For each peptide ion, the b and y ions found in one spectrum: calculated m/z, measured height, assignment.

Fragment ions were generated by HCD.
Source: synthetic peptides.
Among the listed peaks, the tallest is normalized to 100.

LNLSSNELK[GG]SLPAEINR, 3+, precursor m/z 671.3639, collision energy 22
175.119,2.0 = y1
228.134,15.0 = b2
341.218,5.0 = b3
350.193,27.0 = y6++
402.246,1.0 = y3
406.735,1.0 = y7++
428.250,2.0 = b4
531.289,2.0 = y4
557.299,2.0 = b9++
571.320,4.0 = y9++
600.815,4.0 = b10++
602.326,3.0 = y5
627.862,1.0 = y10++
629.325,2.0 = b6
657.357,7.0 = b11++
699.378,100.0 = y6
749.405,2.0 = y12++
758.368,4.0 = b7
792.921,5.0 = y13++
812.462,2.0 = y7
836.437,15.0 = y14++
871.452,4.0 = b8
892.979,18.0 = y15++
899.495,7.0 = y8
950.000,4.0 = y16++
1141.632,1.0 = y9
1200.622,2.0 = b10
1313.706,5.0 = b11

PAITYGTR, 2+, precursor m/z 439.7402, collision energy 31
169.097,99.0 = b2
175.119,17.0 = y1
276.167,1.0 = y2
282.181,10.0 = b3
333.188,11.0 = y3
496.251,30.0 = y4
597.299,100.0 = y5
710.383,96.0 = y6
781.420,95.0 = y7

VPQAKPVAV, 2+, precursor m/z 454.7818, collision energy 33
118.086,24.0 = y1
189.123,22.0 = y2
197.128,28.0 = b2
311.190,8.0 = b6++
325.187,4.0 = b3
356.721,1.0 = y7++
385.245,24.0 = y4
396.242,5.0 = b8++
405.248,100.0 = y8++
513.340,8.0 = y5
524.319,7.0 = b5
584.377,24.0 = y6
621.372,17.0 = b6
712.435,18.0 = y7
720.440,4.0 = b7
791.477,4.0 = b8
809.488,9.0 = y8

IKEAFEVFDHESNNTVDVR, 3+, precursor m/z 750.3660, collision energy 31
175.119,19.0 = y1
195.111,3.0 = y3++
242.186,23.0 = b2
274.187,100.0 = y2
359.692,2.0 = b6++
371.229,12.0 = b3
389.214,9.0 = y3
442.266,5.0 = b4
488.283,6.0 = y4
585.779,16.0 = y10++
589.334,7.0 = b5
643.292,4.0 = y11++
673.325,5.0 = b11++
703.373,9.0 = y6
716.826,15.0 = y12++
766.360,15.0 = y13++
817.416,11.0 = y7
830.884,12.0 = y14++
904.416,53.0 = y15++
930.942,6.0 = b16++
939.935,28.0 = y16++
988.455,6.0 = b17++
1004.456,71.0 = y17++
1033.491,22.0 = y9
1068.503,15.0 = y18++
1079.541,6.0 = b9
1170.550,13.0 = y10
1285.577,11.0 = y11
1432.645,13.0 = y12
1531.714,3.0 = y13